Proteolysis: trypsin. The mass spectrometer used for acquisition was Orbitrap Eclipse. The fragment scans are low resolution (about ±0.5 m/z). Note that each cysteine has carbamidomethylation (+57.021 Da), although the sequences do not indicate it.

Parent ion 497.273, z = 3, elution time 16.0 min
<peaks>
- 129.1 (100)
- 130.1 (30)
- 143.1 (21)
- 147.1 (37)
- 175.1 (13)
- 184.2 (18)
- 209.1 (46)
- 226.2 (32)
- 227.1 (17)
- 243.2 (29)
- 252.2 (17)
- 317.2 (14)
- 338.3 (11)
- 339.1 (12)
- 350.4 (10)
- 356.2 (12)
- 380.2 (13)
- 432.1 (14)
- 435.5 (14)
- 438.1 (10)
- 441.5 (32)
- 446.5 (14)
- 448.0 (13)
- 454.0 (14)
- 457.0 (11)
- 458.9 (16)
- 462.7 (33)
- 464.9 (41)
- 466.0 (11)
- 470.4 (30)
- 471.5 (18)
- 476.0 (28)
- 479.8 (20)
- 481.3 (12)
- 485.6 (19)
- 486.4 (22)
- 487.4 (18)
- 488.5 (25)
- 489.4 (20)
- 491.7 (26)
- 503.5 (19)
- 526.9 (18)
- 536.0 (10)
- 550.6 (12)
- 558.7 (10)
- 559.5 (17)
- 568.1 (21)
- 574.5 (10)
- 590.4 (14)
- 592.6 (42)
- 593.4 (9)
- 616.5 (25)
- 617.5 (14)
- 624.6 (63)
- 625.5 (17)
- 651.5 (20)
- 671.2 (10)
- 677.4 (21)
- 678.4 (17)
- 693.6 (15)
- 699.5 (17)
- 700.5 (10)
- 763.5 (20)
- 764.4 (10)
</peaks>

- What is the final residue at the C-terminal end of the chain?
  That is lysine (K).

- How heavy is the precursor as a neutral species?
  A neutral mass of 1488.797 Da follows from (m/z − 1.00728) × 3.

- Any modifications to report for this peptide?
  Yes. On the peptide: oxidation on M7.

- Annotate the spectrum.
  - 129.1: y1-H2O
- 147.1: y1
- 226.2: b2-NH3
- 317.2: y3
- 338.3: b3-H2O
- 356.2: b3
- 446.5: y8²⁺
- 487.4: y5
- 503.5: y9²⁺
- 568.1: y10²⁺
- 616.5: y6
- 624.6: y11²⁺
- 763.5: y7
- 764.4: y7+i

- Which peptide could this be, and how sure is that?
  * NKLENKM[+15.9949]EGIGLK, probability 0.99

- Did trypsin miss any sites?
  2 skipped, after K2 and K6.

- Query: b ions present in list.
  b3.